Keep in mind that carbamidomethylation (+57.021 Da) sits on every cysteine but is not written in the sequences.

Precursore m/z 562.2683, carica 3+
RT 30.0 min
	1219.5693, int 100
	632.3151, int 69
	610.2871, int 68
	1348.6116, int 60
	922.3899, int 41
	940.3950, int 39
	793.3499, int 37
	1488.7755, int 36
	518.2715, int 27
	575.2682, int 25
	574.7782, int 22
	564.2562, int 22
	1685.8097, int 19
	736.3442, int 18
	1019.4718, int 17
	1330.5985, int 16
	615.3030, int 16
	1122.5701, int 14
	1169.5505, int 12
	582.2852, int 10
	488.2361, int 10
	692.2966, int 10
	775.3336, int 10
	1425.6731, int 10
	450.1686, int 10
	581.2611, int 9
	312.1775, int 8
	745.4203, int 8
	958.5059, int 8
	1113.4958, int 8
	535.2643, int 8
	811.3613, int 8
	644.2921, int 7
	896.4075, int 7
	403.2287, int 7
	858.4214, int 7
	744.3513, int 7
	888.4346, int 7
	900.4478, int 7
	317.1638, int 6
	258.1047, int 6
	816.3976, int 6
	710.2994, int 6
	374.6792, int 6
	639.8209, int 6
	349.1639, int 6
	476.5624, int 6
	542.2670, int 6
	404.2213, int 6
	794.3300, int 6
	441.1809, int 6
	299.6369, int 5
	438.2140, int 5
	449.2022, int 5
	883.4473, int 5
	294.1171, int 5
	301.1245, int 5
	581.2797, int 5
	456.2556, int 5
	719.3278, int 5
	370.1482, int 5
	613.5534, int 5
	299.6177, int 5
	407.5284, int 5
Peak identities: 404.2213 y(3); 518.2715 y(5); 632.3151 y(6); 488.2361 y(9)(2+); 581.2611 b(6); 710.2994 b(7); 811.3613 b(8); 940.3950 b(9); 450.1686 b(5)-18; 692.2966 b(7)-18; 793.3499 b(8)-18; 922.3899 b(9)-18; 575.2682 b(11)-18(2+)
Best match: EGSHGLETEINGGWAK - 0.90
Modifications: none
Monoisotopic mass: 1683.7853 Da
Error: -1.3 ppm
Share of listed intensity explained: 31%
Bonds covered: 7 of 15
Taxon: Caulobacter vibrioides
Measured neutral mass: 1683.783 Da
Order not shown by the fragments: E1-L6, W14-K16

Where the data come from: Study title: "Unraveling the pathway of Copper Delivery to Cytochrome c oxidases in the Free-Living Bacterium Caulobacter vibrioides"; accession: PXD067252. Sample source (organism): Caulobacter vibrioides NA1000. Experimental condition: strain: NA1000; material: whole cells. Peptides were produced with trypsin as the protease. Data were collected on timsTOF Pro.